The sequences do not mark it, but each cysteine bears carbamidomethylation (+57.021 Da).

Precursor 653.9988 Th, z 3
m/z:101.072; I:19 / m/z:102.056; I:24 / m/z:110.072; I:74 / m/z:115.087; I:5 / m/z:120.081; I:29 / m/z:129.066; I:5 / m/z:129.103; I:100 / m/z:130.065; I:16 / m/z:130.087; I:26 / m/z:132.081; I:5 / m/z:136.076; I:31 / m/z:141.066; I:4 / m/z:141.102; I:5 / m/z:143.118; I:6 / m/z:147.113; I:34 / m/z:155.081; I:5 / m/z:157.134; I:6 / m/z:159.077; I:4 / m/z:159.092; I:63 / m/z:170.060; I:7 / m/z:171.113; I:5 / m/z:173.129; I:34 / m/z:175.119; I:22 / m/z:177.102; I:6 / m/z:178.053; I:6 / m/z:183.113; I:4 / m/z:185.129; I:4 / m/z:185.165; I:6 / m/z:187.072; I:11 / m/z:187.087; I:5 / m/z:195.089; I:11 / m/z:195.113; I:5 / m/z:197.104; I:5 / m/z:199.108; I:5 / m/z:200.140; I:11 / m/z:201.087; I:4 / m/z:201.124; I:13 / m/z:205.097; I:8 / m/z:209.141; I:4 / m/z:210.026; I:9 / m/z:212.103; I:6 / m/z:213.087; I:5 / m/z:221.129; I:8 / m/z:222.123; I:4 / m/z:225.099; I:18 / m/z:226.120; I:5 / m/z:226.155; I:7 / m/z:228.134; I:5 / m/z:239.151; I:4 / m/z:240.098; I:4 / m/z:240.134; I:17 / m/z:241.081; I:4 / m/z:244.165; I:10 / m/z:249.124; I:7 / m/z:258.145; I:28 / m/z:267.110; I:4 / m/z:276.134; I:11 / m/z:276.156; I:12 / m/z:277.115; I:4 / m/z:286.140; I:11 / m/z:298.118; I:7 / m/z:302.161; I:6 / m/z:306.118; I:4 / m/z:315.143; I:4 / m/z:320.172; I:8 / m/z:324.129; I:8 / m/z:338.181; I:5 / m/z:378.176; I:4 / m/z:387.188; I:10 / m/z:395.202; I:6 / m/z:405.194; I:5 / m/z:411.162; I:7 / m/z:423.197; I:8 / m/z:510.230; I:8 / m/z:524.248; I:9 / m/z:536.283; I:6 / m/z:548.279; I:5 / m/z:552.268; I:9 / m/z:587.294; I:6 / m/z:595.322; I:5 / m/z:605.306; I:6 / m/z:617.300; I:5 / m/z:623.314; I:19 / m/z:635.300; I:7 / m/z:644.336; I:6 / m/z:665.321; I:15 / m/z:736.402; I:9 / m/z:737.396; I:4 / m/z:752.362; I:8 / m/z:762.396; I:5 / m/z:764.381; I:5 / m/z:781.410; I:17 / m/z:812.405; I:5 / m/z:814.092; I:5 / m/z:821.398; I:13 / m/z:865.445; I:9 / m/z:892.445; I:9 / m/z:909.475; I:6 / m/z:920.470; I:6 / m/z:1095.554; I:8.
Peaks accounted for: 147.11 y1; 276.16 y2; 405.19 y3; 552.27 y4; 781.41 y6; 909.48 y7; 1095.55 y8; 548.28 y8(2+); 587.29 y14(3+); 201.12 b2; 338.18 b3; 395.20 b4; 524.25 b5; 623.31 b6; 736.40 b7; 865.45 b8; 129.10 y1-18; 130.09 y1-17; 258.15 y2-18; 387.19 y3-18; 635.30 y5-18; 764.38 y6-17; 892.45 y7-17; 183.11 b2-18; 320.17 b3-18; 605.31 b6-18; 173.13 a2; 595.32 a6; 159.08 GE-28 internal; 187.07 GE internal; 195.09 HG internal; 197.10 SH-28 internal; 221.13 TF-28 internal; 225.10 SH internal; 249.12 TF internal; 286.14 GEV internal; 306.12 HGE-18 internal; 315.14 WQ internal; 324.13 HGE internal; 411.16 SHGE internal; 423.20 HGEV internal; 101.07 imm(Q); 102.06 imm(E); 110.07 imm(H); 120.08 imm(F); 159.09 imm(W)
Proposed peptide: ISHGEVLEWQKTFEEK (firm)
Modifications: none
Explained intensity: 65%
Protein: Serrate RNA effector molecule homolog (SRRT, Q9BXP5)
Residues: 654-669
Order not fixed by the main ion series: I1-S2, K11-T12

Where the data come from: Taxonomy: Homo sapiens. Sample conditions: material: peripheral blood mononuclear cells; treatment: inflammatory stimulation plus dexamethasone; extract: nuclear proteins; method: Q Exactive LC-MS/MS. The protease used was trypsin. The spectra were recorded with HCD fragmentation.